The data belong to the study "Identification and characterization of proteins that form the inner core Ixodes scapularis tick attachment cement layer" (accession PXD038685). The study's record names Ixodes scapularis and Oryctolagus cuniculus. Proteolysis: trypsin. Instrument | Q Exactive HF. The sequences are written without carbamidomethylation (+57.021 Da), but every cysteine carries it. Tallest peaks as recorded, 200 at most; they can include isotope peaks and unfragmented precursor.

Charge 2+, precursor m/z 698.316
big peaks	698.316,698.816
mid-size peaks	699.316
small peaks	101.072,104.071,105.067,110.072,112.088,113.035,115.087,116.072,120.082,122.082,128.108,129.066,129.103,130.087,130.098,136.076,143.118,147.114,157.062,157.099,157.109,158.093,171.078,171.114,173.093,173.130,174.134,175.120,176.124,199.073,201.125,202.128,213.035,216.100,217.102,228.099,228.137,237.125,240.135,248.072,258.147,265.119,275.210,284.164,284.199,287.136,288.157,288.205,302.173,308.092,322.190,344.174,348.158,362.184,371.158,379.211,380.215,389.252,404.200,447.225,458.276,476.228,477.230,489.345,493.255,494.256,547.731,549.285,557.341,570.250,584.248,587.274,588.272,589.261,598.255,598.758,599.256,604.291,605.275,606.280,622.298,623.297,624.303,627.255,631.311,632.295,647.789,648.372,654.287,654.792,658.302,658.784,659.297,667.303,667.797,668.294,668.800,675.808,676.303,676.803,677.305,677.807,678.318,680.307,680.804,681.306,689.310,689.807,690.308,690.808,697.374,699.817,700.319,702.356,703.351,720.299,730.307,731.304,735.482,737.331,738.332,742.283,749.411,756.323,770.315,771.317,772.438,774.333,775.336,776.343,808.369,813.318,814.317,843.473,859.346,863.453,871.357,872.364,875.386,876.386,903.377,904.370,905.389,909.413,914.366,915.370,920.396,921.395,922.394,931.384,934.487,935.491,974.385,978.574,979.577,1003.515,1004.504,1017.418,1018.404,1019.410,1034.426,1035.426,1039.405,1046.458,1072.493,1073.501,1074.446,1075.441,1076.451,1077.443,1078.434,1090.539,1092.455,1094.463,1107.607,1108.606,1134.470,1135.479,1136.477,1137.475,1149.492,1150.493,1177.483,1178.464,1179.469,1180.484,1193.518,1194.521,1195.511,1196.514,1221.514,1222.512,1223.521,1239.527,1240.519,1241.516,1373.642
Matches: unassigned